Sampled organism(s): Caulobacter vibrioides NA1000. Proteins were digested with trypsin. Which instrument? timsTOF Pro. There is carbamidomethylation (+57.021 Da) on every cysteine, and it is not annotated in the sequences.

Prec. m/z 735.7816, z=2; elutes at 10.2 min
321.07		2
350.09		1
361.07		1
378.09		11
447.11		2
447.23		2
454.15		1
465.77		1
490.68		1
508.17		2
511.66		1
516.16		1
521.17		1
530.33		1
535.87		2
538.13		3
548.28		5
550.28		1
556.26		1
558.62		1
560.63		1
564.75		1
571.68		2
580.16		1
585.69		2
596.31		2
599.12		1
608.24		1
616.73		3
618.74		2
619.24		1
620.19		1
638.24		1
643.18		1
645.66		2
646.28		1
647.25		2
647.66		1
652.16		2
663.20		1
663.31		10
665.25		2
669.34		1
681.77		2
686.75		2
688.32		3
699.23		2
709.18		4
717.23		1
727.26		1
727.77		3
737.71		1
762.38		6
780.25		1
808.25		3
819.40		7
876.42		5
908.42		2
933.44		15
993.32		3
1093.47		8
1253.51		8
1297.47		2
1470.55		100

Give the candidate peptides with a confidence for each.
CGCCGGGVDTGNTR
Certainty: 99%

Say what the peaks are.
{"350.09": "a3", "378.09": "b3", "447.23": "y4", "538.13": "b4", "548.28": "y5", "618.74": "y12-NH3++", "646.28": "y6-NH3", "647.25": "y13-NH3++", "652.16": "b6", "663.31": "y6", "709.18": "b7", "727.26": "precursor-NH3++", "762.38": "y7", "808.25": "b8", "819.40": "y8", "876.42": "y9", "933.44": "y10", "1093.47": "y11", "1253.51": "y12", "1470.55": "precursor"}

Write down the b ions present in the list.
b3, b4, b6, b7 and b8.

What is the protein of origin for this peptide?
MarR-family transcriptional regulator (CCNA_03210, A0A0H3CE90), residues 299 to 312.

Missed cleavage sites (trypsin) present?
There are none.

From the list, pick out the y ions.
y4, y5, y6, y7, y8, y9, y10, y11 and y12.